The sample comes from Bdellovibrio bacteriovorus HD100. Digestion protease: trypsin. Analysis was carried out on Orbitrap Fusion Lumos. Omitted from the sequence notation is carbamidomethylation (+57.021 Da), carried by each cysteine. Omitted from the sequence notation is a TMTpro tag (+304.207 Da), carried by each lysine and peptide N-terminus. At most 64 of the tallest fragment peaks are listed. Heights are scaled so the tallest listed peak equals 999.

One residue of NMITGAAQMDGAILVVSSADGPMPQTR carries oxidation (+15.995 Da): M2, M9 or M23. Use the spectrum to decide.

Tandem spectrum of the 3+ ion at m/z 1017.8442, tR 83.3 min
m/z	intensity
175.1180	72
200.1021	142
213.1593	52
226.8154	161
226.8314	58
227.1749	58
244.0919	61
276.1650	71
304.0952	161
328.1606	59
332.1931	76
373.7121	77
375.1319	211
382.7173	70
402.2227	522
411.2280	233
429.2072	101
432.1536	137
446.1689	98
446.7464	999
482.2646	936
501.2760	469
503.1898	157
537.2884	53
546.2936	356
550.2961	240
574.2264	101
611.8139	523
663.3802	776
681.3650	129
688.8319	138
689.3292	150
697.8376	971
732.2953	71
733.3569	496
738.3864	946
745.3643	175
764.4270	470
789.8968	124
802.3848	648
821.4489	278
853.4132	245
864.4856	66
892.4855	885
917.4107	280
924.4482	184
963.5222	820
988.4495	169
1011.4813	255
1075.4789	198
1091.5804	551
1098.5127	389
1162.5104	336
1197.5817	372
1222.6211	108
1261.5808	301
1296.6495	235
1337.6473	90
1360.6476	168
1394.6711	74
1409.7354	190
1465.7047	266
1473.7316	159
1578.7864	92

Compatible with y7 at 802.3848, y11 at 1162.5104 and y12 at 1261.5808: M23. Not compatible: M9. M23 accounts for b3 at 663.3802, b6 at 892.4855 and b7 at 963.5222, which M2 cannot do. NMITGAAQMDGAILVVSSADGPM(ox)PQTR, with M23 as the site.

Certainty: 0.99
Fragment annotation: y1 = 175.1180, internal AQ = 200.1021, internal LV = 213.1593, internal IL = 227.1749, internal DGA = 244.0919, y2 = 276.1650, internal MDG = 304.0952, internal GAAQ = 328.1606, internal QMD = 375.1319, internal QMDG = 432.1536, internal AQMD = 446.1689, y4 = 501.2760, b2 = 550.2961, b3 = 663.3802, y6-CH4SO = 681.3650, y7-CH4SO = 738.3864, y6 = 745.3643, b4 = 764.4270, y7 = 802.3848, b5 = 821.4489, y8-CH4SO = 853.4132, a6 = 864.4856, b6 = 892.4855, y8 = 917.4107, y9-CH4SO = 924.4482, b7 = 963.5222, y9 = 988.4495, y10-CH4SO = 1011.4813, y10 = 1075.4789, b8 = 1091.5804, y11-CH4SO = 1098.5127, y11 = 1162.5104, y12-CH4SO = 1197.5817, b9 = 1222.6211, y12 = 1261.5808, y13-CH4SO = 1296.6495, b10 = 1337.6473, y13 = 1360.6476, b11 = 1394.6711, y14-CH4SO = 1409.7354, b12 = 1465.7047, y14 = 1473.7316, b13 = 1578.7864